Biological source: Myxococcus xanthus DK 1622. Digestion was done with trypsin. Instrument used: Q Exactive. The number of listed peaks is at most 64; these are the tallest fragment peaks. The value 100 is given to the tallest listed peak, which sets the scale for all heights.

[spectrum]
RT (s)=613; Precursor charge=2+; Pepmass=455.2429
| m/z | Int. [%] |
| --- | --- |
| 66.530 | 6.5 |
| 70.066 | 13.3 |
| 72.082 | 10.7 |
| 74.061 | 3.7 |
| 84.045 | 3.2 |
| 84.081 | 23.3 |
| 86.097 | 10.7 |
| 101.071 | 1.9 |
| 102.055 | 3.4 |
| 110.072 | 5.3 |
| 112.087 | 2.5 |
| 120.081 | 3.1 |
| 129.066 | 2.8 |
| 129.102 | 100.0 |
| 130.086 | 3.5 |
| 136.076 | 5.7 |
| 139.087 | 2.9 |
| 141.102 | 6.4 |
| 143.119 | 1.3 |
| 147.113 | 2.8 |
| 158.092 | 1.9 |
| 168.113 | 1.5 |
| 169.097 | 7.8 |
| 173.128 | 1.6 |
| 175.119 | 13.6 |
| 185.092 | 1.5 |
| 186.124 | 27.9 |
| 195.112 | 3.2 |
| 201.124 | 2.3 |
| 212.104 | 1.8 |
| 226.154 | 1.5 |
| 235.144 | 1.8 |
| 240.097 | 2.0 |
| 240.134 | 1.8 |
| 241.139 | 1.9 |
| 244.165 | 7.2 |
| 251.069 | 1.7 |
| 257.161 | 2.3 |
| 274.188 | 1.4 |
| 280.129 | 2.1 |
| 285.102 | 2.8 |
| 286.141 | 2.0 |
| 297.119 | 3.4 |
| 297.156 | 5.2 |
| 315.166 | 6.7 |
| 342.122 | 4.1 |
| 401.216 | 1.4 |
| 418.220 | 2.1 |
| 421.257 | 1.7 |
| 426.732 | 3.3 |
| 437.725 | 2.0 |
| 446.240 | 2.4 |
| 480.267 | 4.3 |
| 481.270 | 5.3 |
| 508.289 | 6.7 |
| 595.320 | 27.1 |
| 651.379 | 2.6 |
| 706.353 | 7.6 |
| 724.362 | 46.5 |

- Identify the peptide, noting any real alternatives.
  1) GKESSFVR - 99%

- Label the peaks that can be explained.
  72.08 -> Imm-V, 84.05 -> Imm-E-H2O, 84.08 -> Imm-K-NH3, 102.06 -> Imm-E, 112.09 -> Imm-R-NH3, 120.08 -> Imm-F, 158.09 -> y1-NH3, 168.11 -> b2-H2O, 169.10 -> b2-NH3, 175.12 -> y1, 186.12 -> b2, 257.16 -> y2-NH3, 274.19 -> y2, 297.16 -> b3-H2O, 315.17 -> b3, 418.22 -> y7-NH3++, 421.26 -> y3, 426.73 -> y7++, 446.24 -> precursor-H2O++, 508.29 -> y4, 595.32 -> y5, 706.35 -> y6-H2O, 724.36 -> y6

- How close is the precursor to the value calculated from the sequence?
  Calculation gives m/z 455.2431, hence an error of -0.4 ppm.

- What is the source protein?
  Orotate phosphoribosyltransferase (MXAN_4234, Q1D4L4), residues 38 to 45.

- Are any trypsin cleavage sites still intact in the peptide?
  Cleavage did not occur after K2; the total is 1.